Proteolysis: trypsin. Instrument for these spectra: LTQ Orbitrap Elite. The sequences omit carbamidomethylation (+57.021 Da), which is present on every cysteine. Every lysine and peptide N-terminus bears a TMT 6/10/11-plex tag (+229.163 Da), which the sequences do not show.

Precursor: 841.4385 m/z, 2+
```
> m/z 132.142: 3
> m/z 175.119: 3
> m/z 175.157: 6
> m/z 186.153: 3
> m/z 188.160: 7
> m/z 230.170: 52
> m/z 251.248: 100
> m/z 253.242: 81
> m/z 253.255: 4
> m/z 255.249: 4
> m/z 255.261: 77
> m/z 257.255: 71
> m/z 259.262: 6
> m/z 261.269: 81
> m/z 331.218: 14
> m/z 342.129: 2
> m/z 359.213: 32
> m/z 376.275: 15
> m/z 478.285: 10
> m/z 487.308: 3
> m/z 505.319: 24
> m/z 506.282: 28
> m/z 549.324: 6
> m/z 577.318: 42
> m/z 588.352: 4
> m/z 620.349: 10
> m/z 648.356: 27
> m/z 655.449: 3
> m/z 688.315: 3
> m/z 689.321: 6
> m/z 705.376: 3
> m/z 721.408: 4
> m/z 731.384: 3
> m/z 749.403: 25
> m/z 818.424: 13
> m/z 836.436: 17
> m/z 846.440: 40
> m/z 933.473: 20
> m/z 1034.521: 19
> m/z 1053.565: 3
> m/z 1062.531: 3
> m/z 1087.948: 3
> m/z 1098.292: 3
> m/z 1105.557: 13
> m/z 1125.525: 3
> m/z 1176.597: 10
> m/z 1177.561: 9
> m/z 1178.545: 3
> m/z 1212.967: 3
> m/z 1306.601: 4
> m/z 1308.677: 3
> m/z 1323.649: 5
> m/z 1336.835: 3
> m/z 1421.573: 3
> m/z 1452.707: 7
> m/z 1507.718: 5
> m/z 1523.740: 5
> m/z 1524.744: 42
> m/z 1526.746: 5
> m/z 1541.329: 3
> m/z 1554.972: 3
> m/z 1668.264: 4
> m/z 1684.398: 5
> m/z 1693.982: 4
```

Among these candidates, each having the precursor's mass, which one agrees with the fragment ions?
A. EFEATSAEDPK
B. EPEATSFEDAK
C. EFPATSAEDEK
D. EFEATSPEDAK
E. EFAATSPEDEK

Selected: E, EFAATSPEDEK. Matched ions (b and y): 7 for A, 4 for B, 12 for C, 6 for D and 16 for E.

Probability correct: 99%
Matched peaks: y1 = 376.28; y2 = 505.32; y3 = 620.35; y5 = 846.44; y7 = 1034.52; y8 = 1105.56; y9 = 1176.60; b1 = 359.21; b2 = 506.28; b3 = 577.32; b4 = 648.36; b5 = 749.40; b6 = 836.44; b8 = 1062.53; b9 = 1177.56; b10 = 1306.60; y2-H2O = 487.31; b6-H2O = 818.42; a1 = 331.22; a2 = 478.29; a3 = 549.32; a5 = 721.41; PED internal = 342.13; whole tag = 230.17